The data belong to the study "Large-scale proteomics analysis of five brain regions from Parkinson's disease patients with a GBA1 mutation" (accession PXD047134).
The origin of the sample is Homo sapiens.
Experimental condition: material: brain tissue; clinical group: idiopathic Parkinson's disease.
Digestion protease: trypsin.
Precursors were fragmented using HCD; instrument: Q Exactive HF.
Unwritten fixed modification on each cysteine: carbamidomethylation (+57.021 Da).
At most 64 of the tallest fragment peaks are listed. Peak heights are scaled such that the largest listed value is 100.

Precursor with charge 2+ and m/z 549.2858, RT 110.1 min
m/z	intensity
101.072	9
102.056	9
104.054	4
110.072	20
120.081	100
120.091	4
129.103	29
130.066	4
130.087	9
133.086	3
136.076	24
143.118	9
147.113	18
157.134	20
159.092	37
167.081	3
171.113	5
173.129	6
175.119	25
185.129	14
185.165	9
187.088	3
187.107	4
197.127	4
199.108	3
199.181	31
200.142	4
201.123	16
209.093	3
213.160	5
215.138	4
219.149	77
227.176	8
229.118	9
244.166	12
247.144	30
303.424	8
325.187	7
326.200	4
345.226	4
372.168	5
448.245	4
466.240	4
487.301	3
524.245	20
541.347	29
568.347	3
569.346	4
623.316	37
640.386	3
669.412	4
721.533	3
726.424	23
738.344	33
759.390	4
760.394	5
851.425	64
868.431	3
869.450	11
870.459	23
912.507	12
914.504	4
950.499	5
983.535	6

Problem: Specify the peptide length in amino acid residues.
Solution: Length: 9 residues.

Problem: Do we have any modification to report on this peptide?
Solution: No.

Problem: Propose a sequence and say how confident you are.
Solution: FVIDVGYER 99%

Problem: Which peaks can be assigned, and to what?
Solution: 102.056 (imm. E) | 120.081 (imm. F) | 136.076 (imm. Y) | 175.119 (y1) | 185.165 (internal VI-CO) | 201.123 (internal ID-CO) | 213.160 (internal VI) | 219.149 (a2) | 229.118 (internal ID) | 247.144 (b2) | 524.245 (y4) | 623.316 (y5) | 738.344 (y6) | 851.425 (y7) | 950.499 (y8)

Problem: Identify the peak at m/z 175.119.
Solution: The ion observed at m/z 175.119 is y1. It represents the last residue (R), charge 1+.

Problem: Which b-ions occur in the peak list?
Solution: b2.